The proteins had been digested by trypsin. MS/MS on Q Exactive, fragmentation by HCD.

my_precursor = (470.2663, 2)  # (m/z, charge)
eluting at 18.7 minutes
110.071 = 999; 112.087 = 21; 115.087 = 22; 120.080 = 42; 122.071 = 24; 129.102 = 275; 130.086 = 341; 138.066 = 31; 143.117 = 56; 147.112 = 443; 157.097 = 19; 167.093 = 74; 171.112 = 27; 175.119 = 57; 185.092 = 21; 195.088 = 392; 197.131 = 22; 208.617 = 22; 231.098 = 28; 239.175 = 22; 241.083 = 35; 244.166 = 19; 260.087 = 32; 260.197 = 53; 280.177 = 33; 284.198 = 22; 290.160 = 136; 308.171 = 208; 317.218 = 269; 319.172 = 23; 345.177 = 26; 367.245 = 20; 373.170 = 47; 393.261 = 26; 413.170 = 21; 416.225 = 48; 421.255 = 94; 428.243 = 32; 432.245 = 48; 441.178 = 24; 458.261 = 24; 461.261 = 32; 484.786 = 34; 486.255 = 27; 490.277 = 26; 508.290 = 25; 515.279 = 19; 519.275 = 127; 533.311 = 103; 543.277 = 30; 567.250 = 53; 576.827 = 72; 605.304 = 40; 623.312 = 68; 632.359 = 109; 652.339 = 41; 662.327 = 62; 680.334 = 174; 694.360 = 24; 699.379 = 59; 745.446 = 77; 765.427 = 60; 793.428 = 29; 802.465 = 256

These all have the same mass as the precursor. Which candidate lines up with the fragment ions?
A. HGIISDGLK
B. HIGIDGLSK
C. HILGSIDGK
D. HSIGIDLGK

Option A, HGIISDGLK. The number of matched b and y ions is 14 for A, 7 for B, 7 for C and 7 for D.

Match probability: 99%
Fragment ions: 110.071 (Imm-H) | 147.112 (y1) | 195.088 (b2) | 130.086 (y1-NH3) | 129.102 (y1-H2O) | 317.218 (y3) | 802.465 (y8) | 308.171 (b3) | 680.334 (b7) | 290.160 (b3-H2O) | 519.275 (y5) | 632.359 (y6) | 421.255 (b4) | 745.446 (y7) | 167.093 (a2) | 623.312 (b6) | 662.327 (b7-H2O) | 143.117 (internal GI-CO) | 260.197 (y2) | 432.245 (y4) | 373.170 (internal ISDG) | 652.339 (a7) | 605.304 (b6-H2O) | 280.177 (a3) | 461.261 (precursor-H2O^2+) | 260.087 (internal SDG) | 171.112 (internal GI) | 393.261 (a4) | 490.277 (b5-H2O) | 508.290 (b5) | 284.198 (internal GII)